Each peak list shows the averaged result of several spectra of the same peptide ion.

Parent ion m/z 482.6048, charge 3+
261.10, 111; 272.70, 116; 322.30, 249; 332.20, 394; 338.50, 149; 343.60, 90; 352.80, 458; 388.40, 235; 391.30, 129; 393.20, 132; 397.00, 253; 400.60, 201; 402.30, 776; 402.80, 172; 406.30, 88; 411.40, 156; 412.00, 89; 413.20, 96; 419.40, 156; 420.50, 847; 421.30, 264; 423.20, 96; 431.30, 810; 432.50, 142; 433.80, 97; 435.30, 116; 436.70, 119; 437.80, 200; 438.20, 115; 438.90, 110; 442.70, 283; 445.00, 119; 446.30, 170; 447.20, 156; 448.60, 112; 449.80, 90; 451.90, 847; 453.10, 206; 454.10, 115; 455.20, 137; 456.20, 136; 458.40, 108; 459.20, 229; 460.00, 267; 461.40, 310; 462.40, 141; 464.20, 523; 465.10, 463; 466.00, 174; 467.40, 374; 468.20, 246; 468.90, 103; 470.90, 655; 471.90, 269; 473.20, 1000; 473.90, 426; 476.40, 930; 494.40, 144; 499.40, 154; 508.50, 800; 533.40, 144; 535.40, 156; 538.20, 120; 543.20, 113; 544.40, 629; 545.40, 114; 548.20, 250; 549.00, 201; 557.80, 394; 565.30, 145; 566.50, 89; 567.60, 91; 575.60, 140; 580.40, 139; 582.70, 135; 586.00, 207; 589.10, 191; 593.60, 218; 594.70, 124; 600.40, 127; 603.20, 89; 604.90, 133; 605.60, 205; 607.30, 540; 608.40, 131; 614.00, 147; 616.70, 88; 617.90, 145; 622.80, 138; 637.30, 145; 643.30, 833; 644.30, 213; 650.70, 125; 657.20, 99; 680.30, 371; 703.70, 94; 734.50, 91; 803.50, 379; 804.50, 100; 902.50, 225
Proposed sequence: DKDTFPVVLVANK (confidence 99%)
Modified residues: none | Formula: C66H108N16O20 | Explained intensity: 36% | Backbone bonds with an ion: 7 of 12
Interpreted peaks: 261.10 (y(2)) | 322.30 (y(6)++) | 332.20 (y(3)) | 352.80 (b(6)++) | 402.30 (b(7)++) | 420.50 (y(8)++) | 431.30 (y(4)) | 451.90 (b(8)++) | 508.50 (b(9)++) | 544.40 (y(5)) | 545.40 (y(5) M+1) | 557.80 (b(10)++) | 607.30 (b(5)) | 608.40 (b(5) M+1) | 643.30 (y(6)) | 644.30 (y(6) M+1) | 803.50 (b(7)) | 804.50 (b(7) M+1) | 902.50 (b(8))

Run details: Sample origin: Schizosaccharomyces pombe. The technique used to fragment the peptides was CID. Fragment m/z values are accurate only to about 0.5.